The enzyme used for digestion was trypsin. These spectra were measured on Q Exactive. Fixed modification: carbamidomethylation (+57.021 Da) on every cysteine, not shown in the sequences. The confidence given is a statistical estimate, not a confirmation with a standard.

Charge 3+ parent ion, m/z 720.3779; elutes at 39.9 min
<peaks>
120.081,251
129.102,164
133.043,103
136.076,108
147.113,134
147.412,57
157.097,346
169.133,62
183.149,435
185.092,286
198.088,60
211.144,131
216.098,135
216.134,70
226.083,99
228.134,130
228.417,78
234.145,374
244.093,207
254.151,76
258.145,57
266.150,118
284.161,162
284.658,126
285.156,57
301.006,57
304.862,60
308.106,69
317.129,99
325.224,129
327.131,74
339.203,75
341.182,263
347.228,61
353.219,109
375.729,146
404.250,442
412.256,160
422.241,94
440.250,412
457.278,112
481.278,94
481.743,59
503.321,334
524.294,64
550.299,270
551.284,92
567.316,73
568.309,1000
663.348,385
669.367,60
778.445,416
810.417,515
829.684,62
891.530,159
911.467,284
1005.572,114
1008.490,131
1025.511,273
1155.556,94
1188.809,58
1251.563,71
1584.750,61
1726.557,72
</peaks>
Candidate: SPVGVQPILNENTFCVGLSK
Posterior probability: 99%
Alternatives: -
Modified residues: only the fixed ones; Error: +1.2 ppm; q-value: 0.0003; Stretches of unproven order: S1-P2, P7-I8
Annotation:
immonium F: 120.081
y1-H2O: 129.102
immonium C(cam): 133.043
y1: 147.113
a2: 157.097
internal PI-CO: 183.149
b2: 185.092
internal NT-H2O: 198.088
internal PI: 211.144
internal NT: 216.098
y2-H2O: 216.134
internal NE-H2O: 226.083
internal VQ: 228.134
y2: 234.145
internal NE: 244.093
internal PVG: 254.151
internal GLS: 258.145
b3-H2O: 266.150
b3: 284.161
internal GVQ: 285.156
internal FC: 308.106
internal CVG: 317.129
internal QPI: 339.203
b4: 341.182
y3: 347.228
internal PVGV: 353.219
y4: 404.250
a5: 412.256
b5-H2O: 422.241
b5: 440.250
internal PVGVQ: 481.278
y5: 503.321
b6-H2O: 550.299
b6-NH3: 551.284
internal PILNE: 567.316
b6: 568.309
y6: 663.348
b8: 778.445
y7: 810.417
b9: 891.530
y8: 911.467
b10: 1005.572
y9-NH3: 1008.490
y9: 1025.511
y11-NH3: 1251.563